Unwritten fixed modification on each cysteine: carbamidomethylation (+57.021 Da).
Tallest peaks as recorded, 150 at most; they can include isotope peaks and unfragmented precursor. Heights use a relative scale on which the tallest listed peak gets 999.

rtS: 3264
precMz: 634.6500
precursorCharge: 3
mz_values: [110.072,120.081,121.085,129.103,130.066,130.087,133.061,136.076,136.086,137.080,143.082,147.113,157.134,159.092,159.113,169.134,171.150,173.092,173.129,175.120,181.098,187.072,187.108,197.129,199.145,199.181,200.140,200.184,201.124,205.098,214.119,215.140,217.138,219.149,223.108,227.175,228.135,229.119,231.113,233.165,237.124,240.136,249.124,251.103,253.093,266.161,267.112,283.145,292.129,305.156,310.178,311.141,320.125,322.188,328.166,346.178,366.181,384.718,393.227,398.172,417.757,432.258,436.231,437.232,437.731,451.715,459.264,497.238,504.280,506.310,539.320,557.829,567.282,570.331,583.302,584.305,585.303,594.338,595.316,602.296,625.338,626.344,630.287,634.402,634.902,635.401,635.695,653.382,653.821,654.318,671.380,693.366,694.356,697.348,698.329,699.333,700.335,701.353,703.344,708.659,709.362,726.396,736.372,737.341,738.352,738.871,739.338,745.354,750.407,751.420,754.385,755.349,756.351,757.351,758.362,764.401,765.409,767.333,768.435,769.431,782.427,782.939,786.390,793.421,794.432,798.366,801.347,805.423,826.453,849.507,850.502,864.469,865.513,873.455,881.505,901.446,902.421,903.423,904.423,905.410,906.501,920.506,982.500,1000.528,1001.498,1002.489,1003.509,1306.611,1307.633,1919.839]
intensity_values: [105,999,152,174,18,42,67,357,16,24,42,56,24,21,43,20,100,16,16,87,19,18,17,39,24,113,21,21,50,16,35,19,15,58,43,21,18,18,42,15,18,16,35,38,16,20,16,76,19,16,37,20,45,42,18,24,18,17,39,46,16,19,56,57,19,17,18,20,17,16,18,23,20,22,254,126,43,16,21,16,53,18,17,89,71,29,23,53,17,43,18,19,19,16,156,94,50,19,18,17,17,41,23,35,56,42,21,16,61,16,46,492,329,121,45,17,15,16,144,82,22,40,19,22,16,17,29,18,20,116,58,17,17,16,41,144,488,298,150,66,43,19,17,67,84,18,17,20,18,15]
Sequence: FEKVSYFVFGDFNFR, probability 99%
Modifications: none | Calculated monoisotopic mass: 1900.9148 Da | Cleavages seen: 10 of 14 | Neutral mass: 1900.928 Da | Residues the ladder does not order: F1-V4, S5-Y6
Labelled peaks: 120.081 immonium F; 755.349 y6; 902.421 y7; 136.076 immonium Y; 756.351 y6 isotope; 903.423 y7 isotope; 583.302 y4; 698.329 y5; 121.085 immonium F isotope; 904.423 y7 2nd isotope; 901.446 b7; 584.305 y4 isotope; 757.351 y6 2nd isotope; 699.333 y5 isotope; 175.120 y1; 1001.498 y8; 283.145 YF-CO internal; 1000.528 b8; 436.231 y3; 700.335 y5 2nd isotope; 398.172 SYF internal; 754.385 b6; 320.125 FGD internal; 758.362 y6 3rd isotope; 223.108 SY-CO internal; 159.113 VS-CO internal; 585.303 y4 2nd isotope; 322.188 y2; 251.103 SY internal; 249.124 a2; 737.341 b6-NH3; 137.080 immonium Y isotope; 736.372 b6-H2O; 311.141 YF internal; 497.238 VSYF internal; 187.108 VS internal; 451.715 y7++; 982.500 b8-H2O; 504.280 b4; 205.098 FG internal; 873.455 a7

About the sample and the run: The specimen is from Homo sapiens. The protease here was trypsin. Fragmentation was carried out by HCD.